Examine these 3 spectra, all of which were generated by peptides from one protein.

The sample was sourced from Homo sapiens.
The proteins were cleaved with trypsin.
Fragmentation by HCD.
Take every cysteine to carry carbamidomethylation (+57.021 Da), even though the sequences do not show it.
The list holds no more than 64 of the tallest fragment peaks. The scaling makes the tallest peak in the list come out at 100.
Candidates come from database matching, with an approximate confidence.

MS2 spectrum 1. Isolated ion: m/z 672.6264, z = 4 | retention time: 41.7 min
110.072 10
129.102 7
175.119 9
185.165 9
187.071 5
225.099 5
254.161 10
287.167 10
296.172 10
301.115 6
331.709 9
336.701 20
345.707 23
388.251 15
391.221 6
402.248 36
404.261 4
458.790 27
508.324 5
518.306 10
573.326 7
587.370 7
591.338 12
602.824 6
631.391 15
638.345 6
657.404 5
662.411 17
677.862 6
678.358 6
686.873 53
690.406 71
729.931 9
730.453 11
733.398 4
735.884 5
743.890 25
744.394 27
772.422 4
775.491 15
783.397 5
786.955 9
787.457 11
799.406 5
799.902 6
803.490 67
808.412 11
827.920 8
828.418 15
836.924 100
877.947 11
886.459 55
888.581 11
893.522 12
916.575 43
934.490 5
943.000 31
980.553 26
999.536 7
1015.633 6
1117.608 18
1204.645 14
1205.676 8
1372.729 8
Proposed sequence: RPHLSVILVGENPASHSYVLNKTR
Reliability: firm
Peak annotations:
ion	m/z
imm H	110.072
y1	175.119
int(GE)	187.071
int(SH)	225.099
b2	254.161
b5-18^2	287.167
b5^2	296.172
int(GEN)	301.115
b6-18^2	336.701
b6^2	345.707
b3	391.221
b7^2	402.248
y3	404.261
b8^2	458.790
b9^2	508.324
y4	518.306
b5-18	573.326
b5	591.338
y10^2	602.824
y5	631.391
y11^2	638.345
a6	662.411
y12-18^2	677.862
y12-17^2	678.358
y12^2	686.873
b6	690.406
y6	730.453
y13^2	743.890
y13^2 isotope	744.394
a7	775.491
y14-18^2	799.406
y14-17^2	799.902
b7	803.490
y14^2	808.412
y15-18^2	827.920
y15-17^2	828.418
y15^2	836.924
y16-17^2	877.947
y16^2	886.459
a8	888.581
y7	893.522
b8	916.575
y17-17^2	934.490
y17^2	943.000
y8	980.553
y18^2	999.536
b9	1015.633
y9	1117.608
y10	1204.645
y12	1372.729

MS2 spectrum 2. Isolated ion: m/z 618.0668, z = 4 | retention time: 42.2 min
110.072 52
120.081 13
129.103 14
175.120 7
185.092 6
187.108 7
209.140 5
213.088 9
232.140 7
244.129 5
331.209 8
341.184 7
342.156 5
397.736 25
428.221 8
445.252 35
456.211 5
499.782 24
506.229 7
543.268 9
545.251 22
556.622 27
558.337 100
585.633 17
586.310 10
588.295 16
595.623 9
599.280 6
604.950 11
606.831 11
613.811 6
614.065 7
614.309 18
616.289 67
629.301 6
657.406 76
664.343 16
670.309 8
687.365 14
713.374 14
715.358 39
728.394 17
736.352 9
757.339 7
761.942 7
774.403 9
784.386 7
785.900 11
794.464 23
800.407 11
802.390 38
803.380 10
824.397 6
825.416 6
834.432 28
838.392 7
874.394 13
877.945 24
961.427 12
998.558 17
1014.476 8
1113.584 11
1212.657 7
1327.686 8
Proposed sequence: RICN[+0.9840]AVSPDKDVDGFHVINVGR
Reliability: firm
Peak annotations:
ion	m/z
imm H	110.072
imm F	120.081
y1	175.120
int(SP)	185.092
int(VS)	187.108
int(PD)	213.088
y2	232.140
int(DK)	244.129
y3	331.209
int(PDK)	341.184
int(GFH)	342.156
y7^2	397.736
y4-17	428.221
y4	445.252
int(PDKD)	456.211
y9^2	499.782
b4	545.251
y15^3	556.622
y5	558.337
y16^3	585.633
a5	588.295
b16^3	604.950
y11^2	606.831
p-17^4	613.811
p-17^4 isotope	614.065
b5	616.289
b11^2	629.301
y6	657.406
y12^2	664.343
int(PDKDVD)	670.309
a6	687.365
b6	715.358
y13^2	728.394
b13^2	736.352
b7-18	784.386
y14^2	785.900
y7	794.464
b7	802.390
y15^2	834.432
b15^2	838.392
y16^2	877.945
y9	998.558
b9	1014.476
y10	1113.584
y11	1212.657
y12	1327.686

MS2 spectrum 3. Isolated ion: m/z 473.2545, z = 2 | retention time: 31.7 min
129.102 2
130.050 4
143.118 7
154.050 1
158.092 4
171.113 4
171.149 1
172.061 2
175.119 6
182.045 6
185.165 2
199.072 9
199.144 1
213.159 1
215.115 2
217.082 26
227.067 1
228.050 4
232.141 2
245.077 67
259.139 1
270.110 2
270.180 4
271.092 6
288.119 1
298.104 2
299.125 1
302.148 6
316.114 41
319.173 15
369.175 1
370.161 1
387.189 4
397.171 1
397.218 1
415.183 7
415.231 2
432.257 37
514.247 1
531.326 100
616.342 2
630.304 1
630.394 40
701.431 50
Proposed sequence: N[+0.9840]EAVVISGR
Reliability: firm
Peak annotations:
ion	m/z
int(AV-28)	143.118
y1-17	158.092
int(AV)	171.113
int(VV-28)	171.149
y1	175.119
int(VI-28)	185.165
int(VV)	199.144
int(VI)	213.159
y2-17	215.115
a2	217.082
b2-18	227.067
b2-17	228.050
y2	232.141
b2	245.077
int(AVV)	270.180
a3	288.119
b3-18	298.104
y3-17	302.148
b3	316.114
y3	319.173
a4	387.189
b4-18	397.171
b4	415.183
y4-17	415.231
y4	432.257
b5	514.247
y5	531.326
y6	630.394
y7	701.431

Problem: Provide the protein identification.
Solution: Bifunctional methylenetetrahydrofolate dehydrogenase/cyclohydrolase, mitochondrial (MTHFD2, P13995).

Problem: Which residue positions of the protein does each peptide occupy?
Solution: NEAVVISGR (35-43), RPHLSVILVGENPASHSYVLNKTR (67-90), RICNAVSPDKDVDGFHVINVGR (143-164).

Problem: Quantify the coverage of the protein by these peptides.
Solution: 55 of 350 residues covered (16%).